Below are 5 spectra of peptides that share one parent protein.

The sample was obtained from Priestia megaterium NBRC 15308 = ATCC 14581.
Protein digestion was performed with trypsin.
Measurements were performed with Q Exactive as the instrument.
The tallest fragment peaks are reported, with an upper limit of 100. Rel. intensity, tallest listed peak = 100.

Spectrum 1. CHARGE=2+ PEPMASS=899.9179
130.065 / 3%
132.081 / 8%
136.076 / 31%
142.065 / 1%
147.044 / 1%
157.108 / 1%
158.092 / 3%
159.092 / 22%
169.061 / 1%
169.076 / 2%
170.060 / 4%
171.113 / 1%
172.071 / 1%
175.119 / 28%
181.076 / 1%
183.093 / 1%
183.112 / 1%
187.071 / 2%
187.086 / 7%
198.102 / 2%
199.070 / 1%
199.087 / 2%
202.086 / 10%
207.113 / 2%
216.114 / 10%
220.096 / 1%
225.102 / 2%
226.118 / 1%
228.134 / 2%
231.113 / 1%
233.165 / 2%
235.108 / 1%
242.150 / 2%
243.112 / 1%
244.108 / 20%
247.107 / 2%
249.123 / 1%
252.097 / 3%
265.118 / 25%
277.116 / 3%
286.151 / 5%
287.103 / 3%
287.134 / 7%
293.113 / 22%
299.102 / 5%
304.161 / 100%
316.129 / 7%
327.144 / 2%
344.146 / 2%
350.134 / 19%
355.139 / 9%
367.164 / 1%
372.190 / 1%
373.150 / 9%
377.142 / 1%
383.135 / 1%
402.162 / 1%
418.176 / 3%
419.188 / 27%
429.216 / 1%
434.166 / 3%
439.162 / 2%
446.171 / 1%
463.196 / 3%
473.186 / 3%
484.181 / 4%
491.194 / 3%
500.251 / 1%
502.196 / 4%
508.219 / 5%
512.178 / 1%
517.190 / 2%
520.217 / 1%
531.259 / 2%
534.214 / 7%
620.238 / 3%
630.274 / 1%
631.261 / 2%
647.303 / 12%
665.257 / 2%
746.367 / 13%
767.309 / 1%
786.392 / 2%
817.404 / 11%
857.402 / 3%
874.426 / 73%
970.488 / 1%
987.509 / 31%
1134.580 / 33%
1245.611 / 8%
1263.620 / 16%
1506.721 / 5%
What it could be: {"YEGWEFLGAVLDDER": "99%"}
Explained peaks:
136.08,imm. Y
157.11,y1-H2O+
158.09,y1-NH3+
159.09,imm. W
169.06,EG-H2O internal
171.11,LG internal
175.12,y1+
187.07,EG internal
216.11,GW-CO internal
228.13,GAV internal
242.15,LGA internal
244.11,GW internal
249.12,EF-CO internal
265.12,a2+
277.12,EF internal
286.15,y2-H2O+
287.13,y2-NH3+
293.11,b2+
304.16,y2+
316.13,WE internal
344.15,LDD internal
350.13,b3+
355.14,EGW-H2O internal
373.15,EGW internal
402.16,y3-NH3+
419.19,y3+
463.20,WEF internal
473.19,LDDE internal
502.20,EGWE internal
517.19,y4-NH3+
520.22,GWEF internal
534.21,y4+
630.27,y5-NH3+
647.30,y5+
665.26,b5+
746.37,y6+
817.40,y7+
857.40,y8-NH3+
874.43,y8+
970.49,y9-NH3+
987.51,y9+
1134.58,y10+
1245.61,y11-H2O+
1263.62,y11+
1506.72,y13+

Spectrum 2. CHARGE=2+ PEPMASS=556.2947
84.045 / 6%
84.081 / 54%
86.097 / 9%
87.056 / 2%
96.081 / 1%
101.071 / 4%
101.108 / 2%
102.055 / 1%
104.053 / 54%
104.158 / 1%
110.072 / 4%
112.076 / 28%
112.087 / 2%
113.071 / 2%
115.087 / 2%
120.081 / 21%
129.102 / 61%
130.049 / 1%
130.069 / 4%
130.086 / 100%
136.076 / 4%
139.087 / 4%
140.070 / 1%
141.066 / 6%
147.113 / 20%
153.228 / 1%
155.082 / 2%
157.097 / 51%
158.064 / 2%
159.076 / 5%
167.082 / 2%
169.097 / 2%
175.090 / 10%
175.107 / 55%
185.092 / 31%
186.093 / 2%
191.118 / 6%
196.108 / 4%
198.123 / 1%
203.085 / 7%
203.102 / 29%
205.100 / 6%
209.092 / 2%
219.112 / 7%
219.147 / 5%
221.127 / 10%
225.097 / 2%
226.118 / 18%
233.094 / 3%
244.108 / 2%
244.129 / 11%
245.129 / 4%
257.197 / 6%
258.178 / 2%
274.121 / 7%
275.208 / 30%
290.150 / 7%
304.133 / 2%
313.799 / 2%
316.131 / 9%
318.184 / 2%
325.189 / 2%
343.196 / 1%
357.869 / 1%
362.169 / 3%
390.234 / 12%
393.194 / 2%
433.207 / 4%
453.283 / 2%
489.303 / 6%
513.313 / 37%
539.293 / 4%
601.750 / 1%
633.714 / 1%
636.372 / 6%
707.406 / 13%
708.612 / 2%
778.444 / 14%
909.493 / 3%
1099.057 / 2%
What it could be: {"TTMAAFVDKK": "99%"}
Explained peaks:
84.08,imm. K-NH3
101.11,imm. K
104.05,imm. M
120.08,imm. F
129.10,y1-H2O+
130.09,y1-NH3+
147.11,y1+
175.09,MA-CO internal
175.11,a2+
185.09,b2-H2O+
191.12,AF-CO internal
203.09,MA internal
203.10,b2+
205.10,TM-CO internal
219.11,AF internal
233.09,TM internal
244.13,DK internal
257.20,y2-H2O+
258.18,y2-NH3+
274.12,MAA internal
275.21,y2+
290.15,AAF internal
304.13,TMA internal
316.13,b3-H2O+
343.20,VDK internal
362.17,FVD internal
390.23,y3+
433.21,AFVD internal
489.30,y4+
636.37,y5+
707.41,y6+
778.44,y7+
909.49,y8+

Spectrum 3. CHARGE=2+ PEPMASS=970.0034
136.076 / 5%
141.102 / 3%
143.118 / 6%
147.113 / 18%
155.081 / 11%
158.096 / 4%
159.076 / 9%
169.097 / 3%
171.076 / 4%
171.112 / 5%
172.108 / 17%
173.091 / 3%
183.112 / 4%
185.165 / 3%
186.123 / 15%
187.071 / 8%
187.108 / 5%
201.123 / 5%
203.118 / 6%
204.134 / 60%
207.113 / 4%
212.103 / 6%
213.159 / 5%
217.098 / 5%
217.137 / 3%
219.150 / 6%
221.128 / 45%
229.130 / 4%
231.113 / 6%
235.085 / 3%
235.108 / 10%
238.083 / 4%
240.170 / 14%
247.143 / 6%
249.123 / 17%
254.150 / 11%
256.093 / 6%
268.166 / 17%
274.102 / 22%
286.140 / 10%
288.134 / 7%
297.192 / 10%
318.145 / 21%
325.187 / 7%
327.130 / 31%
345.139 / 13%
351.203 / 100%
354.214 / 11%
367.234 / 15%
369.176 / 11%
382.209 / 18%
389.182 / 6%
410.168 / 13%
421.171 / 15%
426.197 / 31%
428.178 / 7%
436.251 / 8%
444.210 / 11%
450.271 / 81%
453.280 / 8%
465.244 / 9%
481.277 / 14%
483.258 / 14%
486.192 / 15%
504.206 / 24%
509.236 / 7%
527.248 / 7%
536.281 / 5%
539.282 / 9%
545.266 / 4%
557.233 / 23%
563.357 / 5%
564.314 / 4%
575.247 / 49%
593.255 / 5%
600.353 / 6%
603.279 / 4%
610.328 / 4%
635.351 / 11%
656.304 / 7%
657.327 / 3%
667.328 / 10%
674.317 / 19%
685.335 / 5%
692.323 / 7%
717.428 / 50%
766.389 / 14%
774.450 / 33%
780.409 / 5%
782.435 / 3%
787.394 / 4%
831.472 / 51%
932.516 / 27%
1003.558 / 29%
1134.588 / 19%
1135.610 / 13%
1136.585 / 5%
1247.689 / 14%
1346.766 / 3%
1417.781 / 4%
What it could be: {"TFSADAVIMATGGPGIVFGK": "99%"}
Explained peaks:
143.12,AV-CO internal
147.11,y1+
155.08,GP internal
159.08,SA internal
171.11,AV internal
173.09,AT internal
185.17,VI-CO internal
186.12,y2-H2O+
187.07,AD internal
187.11,y2-NH3+
204.13,y2+
207.11,FS-CO internal
212.10,GGP internal
213.16,VI internal
217.10,FS-H2O internal
219.15,VF-CO internal
221.13,a2+
231.11,b2-H2O+
235.11,FS internal
247.14,VF internal
249.12,b2+
256.09,SAD-H2O internal
268.17,PGI internal
274.10,SAD internal
286.14,DAV internal
318.15,b3-H2O+
325.19,GPGI internal
345.14,SADA internal
351.20,y3+
367.23,PGIV internal
389.18,b4-H2O+
421.17,FSAD internal
450.27,y4+
504.21,b5-H2O+
563.36,y5+
575.25,b6-H2O+
593.26,b6+
674.32,b7-H2O+
692.32,b7+
717.43,y7+
774.45,y8+
787.39,b8-H2O+
831.47,y9+
932.52,y10+
1003.56,y11+
1134.59,y12+
1247.69,y13+
1417.78,y15+

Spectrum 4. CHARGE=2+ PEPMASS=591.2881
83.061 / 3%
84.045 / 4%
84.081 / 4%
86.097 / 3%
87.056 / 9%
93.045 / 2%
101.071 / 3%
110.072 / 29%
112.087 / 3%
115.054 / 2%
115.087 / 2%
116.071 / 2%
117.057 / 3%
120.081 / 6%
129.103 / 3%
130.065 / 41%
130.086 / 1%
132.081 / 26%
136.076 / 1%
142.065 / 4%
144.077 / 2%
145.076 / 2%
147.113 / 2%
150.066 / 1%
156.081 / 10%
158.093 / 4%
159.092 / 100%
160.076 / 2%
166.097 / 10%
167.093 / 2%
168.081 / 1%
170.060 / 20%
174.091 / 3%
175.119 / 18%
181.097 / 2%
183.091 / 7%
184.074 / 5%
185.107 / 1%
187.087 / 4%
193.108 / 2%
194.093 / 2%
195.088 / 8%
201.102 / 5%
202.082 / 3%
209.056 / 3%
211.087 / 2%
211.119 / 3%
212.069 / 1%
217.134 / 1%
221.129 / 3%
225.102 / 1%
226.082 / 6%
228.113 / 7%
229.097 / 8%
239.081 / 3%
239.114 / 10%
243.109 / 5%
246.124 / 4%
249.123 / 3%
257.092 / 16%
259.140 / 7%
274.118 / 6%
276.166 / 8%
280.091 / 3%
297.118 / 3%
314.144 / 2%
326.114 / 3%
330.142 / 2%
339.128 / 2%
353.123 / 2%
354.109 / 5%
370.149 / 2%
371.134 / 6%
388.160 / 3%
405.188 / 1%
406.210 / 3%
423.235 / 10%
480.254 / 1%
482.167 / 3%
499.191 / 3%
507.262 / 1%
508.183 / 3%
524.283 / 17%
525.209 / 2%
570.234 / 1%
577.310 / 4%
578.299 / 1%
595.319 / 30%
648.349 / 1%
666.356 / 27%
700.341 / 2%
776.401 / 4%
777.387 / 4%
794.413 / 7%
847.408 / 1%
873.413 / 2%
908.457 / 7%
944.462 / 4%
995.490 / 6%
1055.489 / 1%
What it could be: {"WSNQAATFTR": "99%"}
Explained peaks:
84.05,imm. Q-NH3
87.06,imm. N
101.07,imm. Q
112.09,imm. R-NH3
120.08,imm. F
158.09,y1-NH3+
159.09,imm. W
175.12,y1+
202.08,SN internal
221.13,TF-CO internal
243.11,NQ internal
246.12,a2+
249.12,TF internal
259.14,y2-NH3+
274.12,b2+
276.17,y2+
314.14,NQA internal
330.14,SNQ internal
370.15,b3-H2O+
371.13,b3-NH3+
388.16,b3+
406.21,y3-NH3+
423.24,y3+
499.19,b4-NH3+
524.28,y4+
570.23,b5-NH3+
577.31,y5-H2O+
595.32,y5+
648.35,y6-H2O+
666.36,y6+
776.40,y7-H2O+
777.39,y7-NH3+
794.41,y7+
908.46,y8+
995.49,y9+

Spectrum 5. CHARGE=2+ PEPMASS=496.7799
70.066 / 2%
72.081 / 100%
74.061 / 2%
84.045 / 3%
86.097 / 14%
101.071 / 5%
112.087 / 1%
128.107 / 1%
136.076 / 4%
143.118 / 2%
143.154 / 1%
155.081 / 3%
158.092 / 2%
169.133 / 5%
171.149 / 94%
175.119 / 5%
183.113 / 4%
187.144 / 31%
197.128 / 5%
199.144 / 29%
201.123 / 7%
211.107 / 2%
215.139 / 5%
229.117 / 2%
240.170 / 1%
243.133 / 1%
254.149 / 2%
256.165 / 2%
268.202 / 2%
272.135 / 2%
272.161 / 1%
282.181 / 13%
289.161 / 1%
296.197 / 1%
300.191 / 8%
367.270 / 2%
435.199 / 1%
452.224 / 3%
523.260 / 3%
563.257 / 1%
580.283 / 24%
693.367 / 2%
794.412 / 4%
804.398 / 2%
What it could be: {"VVTLGAYNR": "99%"}
Explained peaks:
72.08,imm. V
74.06,imm. T
86.10,imm. L/I
112.09,imm. R-NH3
136.08,imm. Y
158.09,y1-NH3+
171.15,a2+
175.12,y1+
183.11,VT-H2O internal
187.14,TL-CO internal
197.13,TL-H2O internal
199.14,b2+
201.12,VT internal
215.14,TL internal
254.15,TLG-H2O internal
272.14,y2-NH3+
272.16,TLG internal
282.18,b3-H2O+
289.16,y2+
300.19,b3+
435.20,y3-NH3+
452.22,y3+
523.26,y4+
563.26,y5-NH3+
580.28,y5+
693.37,y6+
794.41,y7+

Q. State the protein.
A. succinate dehydrogenase (sdhA, A0A0B6AK92).

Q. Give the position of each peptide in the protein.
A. YEGWEFLGAVLDDER (155-169), TFSADAVIMATGGPGIVFGK (186-205), WSNQAATFTR (497-506), VVTLGAYNR (517-525), TTMAAFVDKK (548-557).

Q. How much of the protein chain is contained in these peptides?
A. In residues: 64 of 595, or 11%.